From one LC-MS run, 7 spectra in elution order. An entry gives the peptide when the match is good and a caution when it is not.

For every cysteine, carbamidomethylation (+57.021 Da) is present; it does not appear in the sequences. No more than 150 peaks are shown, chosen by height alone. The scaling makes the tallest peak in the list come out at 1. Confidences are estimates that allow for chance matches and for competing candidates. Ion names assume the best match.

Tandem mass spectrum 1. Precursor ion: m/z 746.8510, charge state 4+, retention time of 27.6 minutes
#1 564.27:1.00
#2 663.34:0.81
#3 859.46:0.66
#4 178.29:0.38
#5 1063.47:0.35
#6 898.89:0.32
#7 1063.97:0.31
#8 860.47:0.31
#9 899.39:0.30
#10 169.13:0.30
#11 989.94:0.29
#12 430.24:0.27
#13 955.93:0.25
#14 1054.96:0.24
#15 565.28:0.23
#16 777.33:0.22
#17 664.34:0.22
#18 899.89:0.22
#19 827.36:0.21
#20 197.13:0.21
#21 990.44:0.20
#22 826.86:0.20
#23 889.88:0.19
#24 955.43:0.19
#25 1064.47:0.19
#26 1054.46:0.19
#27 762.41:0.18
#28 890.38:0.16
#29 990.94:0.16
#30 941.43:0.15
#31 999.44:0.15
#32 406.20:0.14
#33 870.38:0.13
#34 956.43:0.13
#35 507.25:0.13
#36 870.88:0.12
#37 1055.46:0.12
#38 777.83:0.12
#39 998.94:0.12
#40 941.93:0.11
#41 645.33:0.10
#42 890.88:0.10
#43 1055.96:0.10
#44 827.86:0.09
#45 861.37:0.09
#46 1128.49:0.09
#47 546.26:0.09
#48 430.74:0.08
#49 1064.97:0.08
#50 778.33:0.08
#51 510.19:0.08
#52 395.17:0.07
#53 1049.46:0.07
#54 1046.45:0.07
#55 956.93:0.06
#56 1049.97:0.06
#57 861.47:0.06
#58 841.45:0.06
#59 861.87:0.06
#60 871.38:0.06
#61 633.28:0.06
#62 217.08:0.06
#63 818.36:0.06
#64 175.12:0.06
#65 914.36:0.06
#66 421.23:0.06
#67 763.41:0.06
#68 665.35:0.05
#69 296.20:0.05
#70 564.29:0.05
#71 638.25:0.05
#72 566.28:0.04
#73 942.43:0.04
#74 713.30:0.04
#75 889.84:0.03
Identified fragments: 175.12 = y1 +R | 406.20 = y4 +GSS | 507.25 = y5 +T | 564.27 = y6 +G | 663.34 = y7 +V | 762.41 = y8 +V | 859.46 = y9 +P | 430.24 = y9++ | 395.17 = b4 | 510.19 = b5 +D | 638.25 = b6 +Q | 914.36 = b8 +EF | 1128.49 = b10 +TI | 633.28 = b11++ +H | 713.30 = b12++ +C | 777.33 = b13++ +Q | 826.86 = b14++ +V | 870.38 = b15++ +S | 898.89 = b16++ +G | 955.43 = b17++ +L | 998.94 = b18++ +S | 1063.47 = b19++ +E | 546.26 = y6-H2O | 645.33 = y7-H2O | 841.45 = y9-H2O | 421.23 = y9-H2O++ | 861.37 = b15-H2O++ | 889.88 = b16-H2O++ | 989.94 = b18-H2O++ | 1054.46 = b19-H2O++ | 169.13 = internal PV-CO | 197.13 = internal PV | 217.08 = internal SE | 296.20 = internal PVV | 430.74 = y9++ isotope | 565.28 = y6 isotope | 566.28 = y6 2nd isotope | 664.34 = y7 isotope | 665.35 = y7 2nd isotope | 763.41 = y8 isotope | 777.83 = b13++ isotope | 778.33 = b13++ 2nd isotope | 827.36 = b14++ isotope | 827.86 = b14++ 2nd isotope | 860.47 = y9 isotope | 861.47 = y9 2nd isotope | 861.87 = b15-H2O++ isotope | 870.88 = b15++ isotope | 871.38 = b15++ 2nd isotope | 890.38 = b16-H2O++ isotope | 890.88 = b16-H2O++ 2nd isotope | 899.39 = b16++ isotope | 899.89 = b16++ 2nd isotope | 955.93 = b17++ isotope | 956.43 = b17++ 2nd isotope | 956.93 = b17++ 3rd isotope | 990.44 = b18-H2O++ isotope | 990.94 = b18-H2O++ 2nd isotope | 999.44 = b18++ isotope | 1054.96 = b19-H2O++ isotope | 1055.46 = b19-H2O++ 2nd isotope | 1055.96 = b19-H2O++ 3rd isotope | 1063.97 = b19++ isotope | 1064.47 = b19++ 2nd isotope | 1064.97 = b19++ 3rd isotope
Rank 1: GEAHDQEFTIHCQVSGLSEPVVGTGSSR [99%]

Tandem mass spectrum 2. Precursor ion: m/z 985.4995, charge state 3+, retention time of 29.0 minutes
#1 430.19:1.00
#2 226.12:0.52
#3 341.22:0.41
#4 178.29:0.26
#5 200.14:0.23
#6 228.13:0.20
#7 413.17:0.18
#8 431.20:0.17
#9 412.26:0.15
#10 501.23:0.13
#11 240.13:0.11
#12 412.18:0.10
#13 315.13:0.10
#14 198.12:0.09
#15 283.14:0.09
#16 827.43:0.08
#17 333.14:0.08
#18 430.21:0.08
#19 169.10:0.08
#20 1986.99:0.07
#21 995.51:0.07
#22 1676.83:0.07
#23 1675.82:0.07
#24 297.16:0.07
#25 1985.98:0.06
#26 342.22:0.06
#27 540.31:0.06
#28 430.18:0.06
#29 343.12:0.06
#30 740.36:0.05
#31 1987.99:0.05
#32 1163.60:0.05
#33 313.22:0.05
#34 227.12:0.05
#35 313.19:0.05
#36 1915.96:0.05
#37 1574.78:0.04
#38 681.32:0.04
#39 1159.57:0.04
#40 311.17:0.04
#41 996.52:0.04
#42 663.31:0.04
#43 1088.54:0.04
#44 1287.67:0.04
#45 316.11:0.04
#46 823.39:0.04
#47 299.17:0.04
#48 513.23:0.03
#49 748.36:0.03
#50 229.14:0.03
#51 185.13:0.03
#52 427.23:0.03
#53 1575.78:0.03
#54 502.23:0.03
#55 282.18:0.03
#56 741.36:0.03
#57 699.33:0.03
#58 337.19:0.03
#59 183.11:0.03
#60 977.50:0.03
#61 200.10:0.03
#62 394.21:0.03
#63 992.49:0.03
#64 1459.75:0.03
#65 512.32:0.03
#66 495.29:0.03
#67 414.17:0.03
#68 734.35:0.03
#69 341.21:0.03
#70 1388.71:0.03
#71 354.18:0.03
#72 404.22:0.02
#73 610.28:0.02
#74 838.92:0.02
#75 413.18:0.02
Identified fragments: 333.14 = y3 +QGE | 430.19 = y4 +P | 501.23 = y5 +A | 740.36 = y8 +PAA | 1088.54 = y23++ | 1159.57 = y25++ +AA | 228.13 = b2 +NL | 341.22 = b3 +L | 412.26 = b4 +A | 540.31 = b5 +Q | 315.13 = y3-H2O | 316.11 = y3-NH3 | 412.18 = y4-H2O | 413.17 = y4-NH3 | 823.39 = y9-H2O | 200.14 = a2 | 313.22 = a3 | 512.32 = a5 | 169.10 = internal PA | 185.13 = internal LA | 198.12 = internal QP-CO | 200.10 = internal AQ | 226.12 = internal QP | 240.13 = internal PAA | 283.14 = internal PQG | 297.16 = internal AQP | 311.17 = internal PAAA | 313.19 = internal LAQ | 337.19 = internal PAPA | 354.18 = internal APQG | 394.21 = internal PAPQ | 513.23 = internal PQADT | 610.28 = internal PQADTP | 227.12 = internal QP isotope | 229.14 = b2 isotope | 342.22 = b3 isotope | 413.18 = y4-H2O isotope | 414.17 = y4-NH3 isotope | 431.20 = y4 isotope | 502.23 = y5 isotope | 741.36 = y8 isotope
Rank 1: NLLAQPAAGTTEAKPAPAPQADTPAAAPQGE [90%]

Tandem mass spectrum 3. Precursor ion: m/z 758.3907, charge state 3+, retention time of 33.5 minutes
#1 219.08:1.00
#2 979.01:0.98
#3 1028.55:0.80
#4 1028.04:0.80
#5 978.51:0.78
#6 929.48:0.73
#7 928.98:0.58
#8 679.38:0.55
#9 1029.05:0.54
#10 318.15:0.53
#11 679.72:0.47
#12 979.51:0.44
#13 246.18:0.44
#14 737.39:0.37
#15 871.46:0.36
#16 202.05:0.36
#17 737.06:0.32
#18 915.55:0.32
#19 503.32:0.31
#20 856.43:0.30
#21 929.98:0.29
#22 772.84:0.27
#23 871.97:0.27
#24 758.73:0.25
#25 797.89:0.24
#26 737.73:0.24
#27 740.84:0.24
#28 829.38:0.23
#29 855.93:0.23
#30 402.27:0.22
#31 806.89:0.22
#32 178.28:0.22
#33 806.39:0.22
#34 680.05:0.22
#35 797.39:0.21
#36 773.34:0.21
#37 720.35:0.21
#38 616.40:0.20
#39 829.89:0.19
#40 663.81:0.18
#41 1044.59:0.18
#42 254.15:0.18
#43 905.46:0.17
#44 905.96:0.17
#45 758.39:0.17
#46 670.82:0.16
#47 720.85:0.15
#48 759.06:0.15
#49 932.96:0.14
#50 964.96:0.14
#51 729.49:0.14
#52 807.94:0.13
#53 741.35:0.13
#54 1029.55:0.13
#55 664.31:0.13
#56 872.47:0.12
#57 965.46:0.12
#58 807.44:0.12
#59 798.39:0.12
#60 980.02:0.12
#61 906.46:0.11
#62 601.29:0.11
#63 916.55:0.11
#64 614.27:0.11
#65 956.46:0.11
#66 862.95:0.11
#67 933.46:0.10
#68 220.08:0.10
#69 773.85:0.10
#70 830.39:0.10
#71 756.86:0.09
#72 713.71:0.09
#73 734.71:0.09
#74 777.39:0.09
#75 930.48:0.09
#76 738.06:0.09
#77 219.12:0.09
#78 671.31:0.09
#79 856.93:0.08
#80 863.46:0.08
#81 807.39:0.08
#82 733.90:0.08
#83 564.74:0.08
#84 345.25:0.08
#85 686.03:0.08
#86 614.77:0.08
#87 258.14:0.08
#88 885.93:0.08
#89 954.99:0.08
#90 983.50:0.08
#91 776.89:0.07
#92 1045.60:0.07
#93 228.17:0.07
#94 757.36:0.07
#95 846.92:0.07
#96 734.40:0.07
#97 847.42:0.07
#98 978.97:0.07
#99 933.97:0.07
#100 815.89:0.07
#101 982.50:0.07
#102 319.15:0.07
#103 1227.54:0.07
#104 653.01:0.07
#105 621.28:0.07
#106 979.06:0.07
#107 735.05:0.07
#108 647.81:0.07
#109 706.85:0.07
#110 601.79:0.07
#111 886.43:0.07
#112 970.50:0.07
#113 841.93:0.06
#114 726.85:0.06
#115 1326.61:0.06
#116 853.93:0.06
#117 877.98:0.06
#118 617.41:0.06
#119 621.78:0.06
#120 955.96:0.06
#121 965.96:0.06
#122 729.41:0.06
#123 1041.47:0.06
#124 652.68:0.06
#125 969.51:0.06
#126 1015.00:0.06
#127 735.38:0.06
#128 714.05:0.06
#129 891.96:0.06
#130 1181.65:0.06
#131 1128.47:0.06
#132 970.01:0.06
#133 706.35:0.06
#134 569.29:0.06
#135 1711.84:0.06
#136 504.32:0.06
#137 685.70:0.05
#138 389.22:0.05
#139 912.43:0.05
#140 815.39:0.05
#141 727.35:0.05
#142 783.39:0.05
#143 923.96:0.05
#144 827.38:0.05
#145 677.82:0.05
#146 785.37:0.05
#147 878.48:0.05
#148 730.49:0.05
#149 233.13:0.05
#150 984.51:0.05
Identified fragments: 246.18 = y2 +VK | 345.25 = y3 +V | 402.27 = y4 +G | 503.32 = y5 +T | 616.40 = y6 +I | 729.49 = y7 +I | 915.55 = y9 +GE | 1044.59 = y10 +E | 1181.65 = y11 +H | 733.90 = y13++ +RE | 807.44 = y14++ +F | 871.46 = y15++ +Q | 928.98 = y16++ +D | 978.51 = y17++ +V | 652.68 = y17+++ | 1028.04 = y18++ +V | 685.70 = y18+++ | 734.71 = y19+++ +M[Oxidation] | 219.08 = b2 +AM[Oxidation] | 318.15 = b3 +V | 772.84 = b13++ | 829.38 = b14++ +I | 885.93 = b15++ +I | 964.96 = b17++ +TG | 228.17 = y2-H2O | 862.95 = y15-NH3++ | 969.51 = y17-H2O++ | 254.15 = b3-CH4SO | 955.96 = b17-H2O++ | 956.46 = b17-NH3++ | 737.06 = p-CH4SO+++ | 758.39 = p+++ | 258.14 = internal TGV | 220.08 = b2 isotope | 319.15 = b3 isotope | 504.32 = y5 isotope | 617.41 = y6 isotope | 653.01 = y17+++ isotope | 686.03 = y18+++ isotope | 730.49 = y7 isotope | 734.40 = y13++ isotope | 735.05 = y19+++ isotope | 735.38 = y19+++ 2nd isotope | 737.39 = p-CH4SO+++ isotope | 737.73 = p-CH4SO+++ 2nd isotope | 738.06 = p-CH4SO+++ 3rd isotope | 758.73 = p+++ isotope | 759.06 = p+++ 2nd isotope | 773.34 = b13++ isotope | 773.85 = b13++ 2nd isotope | 807.94 = y14++ isotope | 829.89 = b14++ isotope | 830.39 = b14++ 2nd isotope | 863.46 = y15-NH3++ isotope | 871.97 = y15++ isotope | 872.47 = y15++ 2nd isotope | 886.43 = b15++ isotope | 916.55 = y9 isotope | 929.48 = y16++ isotope | 929.98 = y16++ 2nd isotope | 930.48 = y16++ 3rd isotope | 965.46 = b17++ isotope | 965.96 = b17++ 2nd isotope | 970.01 = y17-H2O++ isotope | 970.50 = y17-H2O++ 2nd isotope | 979.01 = y17++ isotope | 979.51 = y17++ 2nd isotope | 980.02 = y17++ 3rd isotope | 1028.55 = y18++ isotope | 1029.05 = y18++ 2nd isotope | 1029.55 = y18++ 3rd isotope | 1045.60 = y10 isotope
Rank 1: AM[Oxidation]VVDQFREHEGEIITGVVK [99%]

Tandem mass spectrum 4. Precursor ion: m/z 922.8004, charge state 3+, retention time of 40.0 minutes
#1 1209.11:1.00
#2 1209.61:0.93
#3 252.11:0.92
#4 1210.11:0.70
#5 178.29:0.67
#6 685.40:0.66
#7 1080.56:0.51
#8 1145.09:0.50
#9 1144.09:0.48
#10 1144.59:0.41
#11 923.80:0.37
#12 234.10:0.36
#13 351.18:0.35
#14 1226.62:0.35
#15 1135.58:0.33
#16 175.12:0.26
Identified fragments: 175.12 = y1 +R | 685.40 = y7 | 1226.62 = y12 | 1144.09 = y21++ | 252.11 = b3 +GGH | 351.18 = b4 +V | 1135.58 = y21-NH3++ | 234.10 = b3-H2O | 1144.59 = y21++ isotope | 1145.09 = y21++ 2nd isotope
Rank 1: GGHVEQATFWTGLRPMTPDGTPVVGR [60%]

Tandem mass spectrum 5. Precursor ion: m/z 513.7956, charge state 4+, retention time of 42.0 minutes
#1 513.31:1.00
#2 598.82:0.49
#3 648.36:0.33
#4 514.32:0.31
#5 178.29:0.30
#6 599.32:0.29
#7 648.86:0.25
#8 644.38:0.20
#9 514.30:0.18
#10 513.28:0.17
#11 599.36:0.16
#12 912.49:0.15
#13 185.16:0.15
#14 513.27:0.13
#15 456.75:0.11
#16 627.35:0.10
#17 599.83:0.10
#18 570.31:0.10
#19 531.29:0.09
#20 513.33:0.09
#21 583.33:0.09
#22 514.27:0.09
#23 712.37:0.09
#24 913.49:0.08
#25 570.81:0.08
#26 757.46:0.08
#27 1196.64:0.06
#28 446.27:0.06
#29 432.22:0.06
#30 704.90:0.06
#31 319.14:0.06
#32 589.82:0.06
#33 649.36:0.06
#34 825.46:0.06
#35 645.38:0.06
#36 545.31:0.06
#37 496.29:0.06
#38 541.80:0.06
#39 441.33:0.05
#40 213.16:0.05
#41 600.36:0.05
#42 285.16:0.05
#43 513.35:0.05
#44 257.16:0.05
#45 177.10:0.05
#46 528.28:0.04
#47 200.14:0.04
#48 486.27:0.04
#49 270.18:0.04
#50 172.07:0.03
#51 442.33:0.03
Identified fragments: 446.27 = y4 | 583.33 = y5 +H | 712.37 = y6 +E | 825.46 = y7 +I | 912.49 = y8 +S | 456.75 = y8++ | 541.80 = y10++ +GL | 570.31 = y11++ +G | 1196.64 = y12 +G | 598.82 = y12++ | 648.36 = y13++ +V | 704.90 = y14++ +L | 213.16 = b2 +LV | 270.18 = b3 +G | 531.29 = b5 +FN | 644.38 = b6 +L | 757.46 = b7 +L | 589.82 = y12-H2O++ | 627.35 = b6-NH3 | 185.16 = a2 | 172.07 = internal GN | 285.16 = internal GGGL | 319.14 = internal GFN | 432.22 = internal GFNL | 570.81 = y11++ isotope | 599.32 = y12++ isotope | 599.83 = y12++ 2nd isotope | 645.38 = b6 isotope | 648.86 = y13++ isotope | 649.36 = y13++ 2nd isotope | 913.49 = y8 isotope
Rank 1: LVGFNLLVGGGLSIEHGNKK [99%]

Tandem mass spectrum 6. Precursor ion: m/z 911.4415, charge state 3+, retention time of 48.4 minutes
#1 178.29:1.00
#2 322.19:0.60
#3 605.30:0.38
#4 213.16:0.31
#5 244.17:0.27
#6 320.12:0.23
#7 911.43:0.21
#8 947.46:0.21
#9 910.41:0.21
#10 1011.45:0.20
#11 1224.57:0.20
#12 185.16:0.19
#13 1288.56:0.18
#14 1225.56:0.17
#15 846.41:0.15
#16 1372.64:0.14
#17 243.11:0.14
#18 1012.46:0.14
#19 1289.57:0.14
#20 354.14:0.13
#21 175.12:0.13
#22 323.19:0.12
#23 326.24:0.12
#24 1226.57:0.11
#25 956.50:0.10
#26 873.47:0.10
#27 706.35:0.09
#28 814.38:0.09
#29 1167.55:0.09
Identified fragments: 175.12 = y1 +R | 322.19 = y2 +F | 605.30 = y5 +PAD | 706.35 = y6 +T | 1011.45 = y9 +TGM[Oxidation] | 1288.56 = y12 +GGY | 213.16 = b2 +VL | 326.24 = b3 +I | 956.50 = b9 | 846.41 = y8-CH4SO | 947.46 = y9-CH4SO | 1167.55 = y11-CH4SO | 1224.57 = y12-CH4SO | 185.16 = a2 | 911.43 = p+++ | 243.11 = internal NQ | 323.19 = y2 isotope | 1012.46 = y9 isotope | 1225.56 = y12-CH4SO isotope | 1226.57 = y12-CH4SO 2nd isotope | 1289.57 = y12 isotope
Rank 1: VLIEATSNQVNQFGGYTGM[Oxidation]TPADFR [90%]

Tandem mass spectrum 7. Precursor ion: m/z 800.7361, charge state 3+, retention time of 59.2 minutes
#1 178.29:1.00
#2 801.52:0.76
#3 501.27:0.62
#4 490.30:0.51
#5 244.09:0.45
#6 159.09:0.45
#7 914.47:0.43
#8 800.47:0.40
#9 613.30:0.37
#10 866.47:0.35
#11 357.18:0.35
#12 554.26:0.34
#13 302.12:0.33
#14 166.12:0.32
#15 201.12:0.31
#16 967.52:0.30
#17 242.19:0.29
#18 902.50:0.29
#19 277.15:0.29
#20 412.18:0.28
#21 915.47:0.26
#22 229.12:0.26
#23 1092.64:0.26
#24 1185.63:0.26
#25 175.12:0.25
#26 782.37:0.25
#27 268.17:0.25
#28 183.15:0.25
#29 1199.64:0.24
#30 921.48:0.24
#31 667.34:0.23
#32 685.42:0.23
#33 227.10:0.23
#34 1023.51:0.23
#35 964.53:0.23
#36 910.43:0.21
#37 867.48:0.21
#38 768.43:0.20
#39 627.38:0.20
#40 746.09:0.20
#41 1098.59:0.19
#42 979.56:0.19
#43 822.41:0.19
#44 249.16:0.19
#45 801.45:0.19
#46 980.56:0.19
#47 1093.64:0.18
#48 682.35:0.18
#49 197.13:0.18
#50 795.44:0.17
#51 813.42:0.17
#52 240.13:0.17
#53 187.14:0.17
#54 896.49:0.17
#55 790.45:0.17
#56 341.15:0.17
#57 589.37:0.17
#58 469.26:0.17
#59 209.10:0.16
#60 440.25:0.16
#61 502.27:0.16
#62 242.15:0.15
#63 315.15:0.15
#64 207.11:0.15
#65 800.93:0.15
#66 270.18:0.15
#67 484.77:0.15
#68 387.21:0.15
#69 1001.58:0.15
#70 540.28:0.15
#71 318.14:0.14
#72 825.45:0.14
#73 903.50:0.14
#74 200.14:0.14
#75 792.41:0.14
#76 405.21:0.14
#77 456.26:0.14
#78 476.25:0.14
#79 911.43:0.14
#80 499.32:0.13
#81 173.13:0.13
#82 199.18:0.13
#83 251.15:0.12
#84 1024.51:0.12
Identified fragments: 175.12 = y1 +R | 476.25 = y4 +VSD | 613.30 = y5 +H | 813.42 = y7 +TV | 914.47 = y8 +T | 1098.59 = y10 +AI | 1199.64 = y11 +T | 270.18 = b3 +IGV | 456.26 = b4 +W | 242.19 = a3 | 159.09 = immonium W | 915.47 = y8 isotope
Rank 1: IGVWQSLADCATAITTVHVSDR [90%]

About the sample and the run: Species: Escherichia coli. Recorded for this sample: run type: fraction series; strain: K12; material: affinity pull-down eluate from cell lysate; genotype: SPA-tagged yacL; treatment: anti-FLAG pull-down, bait YacL; extract: sulfo-SDA crosslinked tryptic peptides, peptide size exclusion fraction; fraction: SEC fraction 07. The proteins underwent trypsin digestion. Instrument | Orbitrap Fusion Lumos.